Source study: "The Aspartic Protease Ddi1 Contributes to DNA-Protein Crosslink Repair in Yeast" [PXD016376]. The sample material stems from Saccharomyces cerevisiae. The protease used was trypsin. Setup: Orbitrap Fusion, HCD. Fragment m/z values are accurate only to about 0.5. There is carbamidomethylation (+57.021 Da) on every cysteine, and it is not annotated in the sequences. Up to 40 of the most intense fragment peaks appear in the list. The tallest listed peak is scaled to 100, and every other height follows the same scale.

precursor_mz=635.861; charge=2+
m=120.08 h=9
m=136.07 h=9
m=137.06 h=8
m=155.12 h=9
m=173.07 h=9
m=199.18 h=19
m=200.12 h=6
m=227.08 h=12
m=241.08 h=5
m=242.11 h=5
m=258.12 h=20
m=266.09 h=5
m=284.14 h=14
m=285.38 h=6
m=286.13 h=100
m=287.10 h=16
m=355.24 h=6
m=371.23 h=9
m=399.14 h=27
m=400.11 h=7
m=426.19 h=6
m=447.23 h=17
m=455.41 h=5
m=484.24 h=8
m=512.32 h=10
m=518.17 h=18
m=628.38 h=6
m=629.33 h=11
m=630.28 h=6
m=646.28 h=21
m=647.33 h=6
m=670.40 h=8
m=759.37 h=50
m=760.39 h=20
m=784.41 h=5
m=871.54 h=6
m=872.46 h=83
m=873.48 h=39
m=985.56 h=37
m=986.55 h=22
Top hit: DGLILLQAYEK[+8.0142], 99%
Chemical formula: C52[13C]6H95N11[15N]2O18
Calculated mass: 1269.7060 Da
Intensity explained: 81%
Cleavages seen: 9 of 10
Protein: Fimbrin (SAC6, P32599)
Measured neutral mass: 1269.707 Da
Residues the ladder does not order: D1-G2
Fragment assignments: 136.07: Imm-Y; 155.12: y1; 173.07: b2; 258.12: a3; 266.09: y2-H2O; 284.14: y2; 286.13: b3; 371.23: a4; 399.14: b4; 400.11: b4 iso1; 447.23: y3; 512.32: b5; 518.17: y4; 628.38: y5-H2O; 629.33: y5-NH3; 630.28: y5-NH3 iso1; 646.28: y5; 647.33: y5 iso1; 759.37: y6; 760.39: y6 iso1; 872.46: y7; 873.48: y7 iso1; 985.56: y8; 986.55: y8 iso1